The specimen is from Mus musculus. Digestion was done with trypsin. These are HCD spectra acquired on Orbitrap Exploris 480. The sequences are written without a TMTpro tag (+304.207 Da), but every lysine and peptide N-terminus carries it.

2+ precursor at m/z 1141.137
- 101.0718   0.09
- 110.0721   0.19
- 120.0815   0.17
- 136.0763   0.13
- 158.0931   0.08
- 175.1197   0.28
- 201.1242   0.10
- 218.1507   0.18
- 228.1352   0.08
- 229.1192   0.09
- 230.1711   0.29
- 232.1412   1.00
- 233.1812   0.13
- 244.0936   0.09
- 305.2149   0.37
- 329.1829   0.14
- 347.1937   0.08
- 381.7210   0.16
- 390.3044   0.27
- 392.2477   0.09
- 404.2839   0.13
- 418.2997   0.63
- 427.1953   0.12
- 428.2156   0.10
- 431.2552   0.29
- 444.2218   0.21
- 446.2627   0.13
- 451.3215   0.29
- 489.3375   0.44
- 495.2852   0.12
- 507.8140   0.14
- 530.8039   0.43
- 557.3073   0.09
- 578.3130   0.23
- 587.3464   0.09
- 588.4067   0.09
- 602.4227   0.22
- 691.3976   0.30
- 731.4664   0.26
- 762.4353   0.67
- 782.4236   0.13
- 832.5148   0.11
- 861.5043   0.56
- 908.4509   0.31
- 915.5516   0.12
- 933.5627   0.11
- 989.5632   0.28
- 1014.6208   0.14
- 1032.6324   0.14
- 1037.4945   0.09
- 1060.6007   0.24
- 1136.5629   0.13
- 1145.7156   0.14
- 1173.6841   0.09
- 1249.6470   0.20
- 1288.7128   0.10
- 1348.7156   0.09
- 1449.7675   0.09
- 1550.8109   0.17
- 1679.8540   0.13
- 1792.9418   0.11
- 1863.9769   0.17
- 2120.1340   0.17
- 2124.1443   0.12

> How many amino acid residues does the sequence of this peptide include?
Peptide length = 18 residues.

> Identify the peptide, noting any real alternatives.
LALETTVLVESYTLPDGR
Confidence: 99%

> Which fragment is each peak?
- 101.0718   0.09 n/a
- 110.0721   0.19 n/a
- 120.0815   0.17 n/a
- 136.0763   0.13 immonium Y
- 158.0931   0.08 y1-17
- 175.1197   0.28 y1
- 201.1242   0.10 int TV
- 218.1507   0.18 n/a
- 228.1352   0.08 n/a
- 229.1192   0.09 int VE
- 230.1711   0.29 n/a
- 232.1412   1.00 y2
- 233.1812   0.13 n/a
- 244.0936   0.09 n/a
- 305.2149   0.37 intact tag
- 329.1829   0.14 n/a
- 347.1937   0.08 n/a
- 381.7210   0.16 n/a
- 390.3044   0.27 a1
- 392.2477   0.09 n/a
- 404.2839   0.13 n/a
- 418.2997   0.63 b1
- 427.1953   0.12 y4-17
- 428.2156   0.10 n/a
- 431.2552   0.29 n/a
- 444.2218   0.21 y4
- 446.2627   0.13 n/a
- 451.3215   0.29 n/a
- 489.3375   0.44 b2
- 495.2852   0.12 n/a
- 507.8140   0.14 n/a
- 530.8039   0.43 n/a
- 557.3073   0.09 y5
- 578.3130   0.23 n/a
- 587.3464   0.09 n/a
- 588.4067   0.09 n/a
- 602.4227   0.22 b3
- 691.3976   0.30 n/a
- 731.4664   0.26 b4
- 762.4353   0.67 n/a
- 782.4236   0.13 n/a
- 832.5148   0.11 b5
- 861.5043   0.56 n/a
- 908.4509   0.31 y8
- 915.5516   0.12 b6-18
- 933.5627   0.11 b6
- 989.5632   0.28 n/a
- 1014.6208   0.14 b7-18
- 1032.6324   0.14 b7
- 1037.4945   0.09 y9
- 1060.6007   0.24 n/a
- 1136.5629   0.13 y10
- 1145.7156   0.14 b8
- 1173.6841   0.09 n/a
- 1249.6470   0.20 y11
- 1288.7128   0.10 n/a
- 1348.7156   0.09 y12
- 1449.7675   0.09 y13
- 1550.8109   0.17 y14
- 1679.8540   0.13 y15
- 1792.9418   0.11 y16
- 1863.9769   0.17 y17
- 2120.1340   0.17 n/a
- 2124.1443   0.12 n/a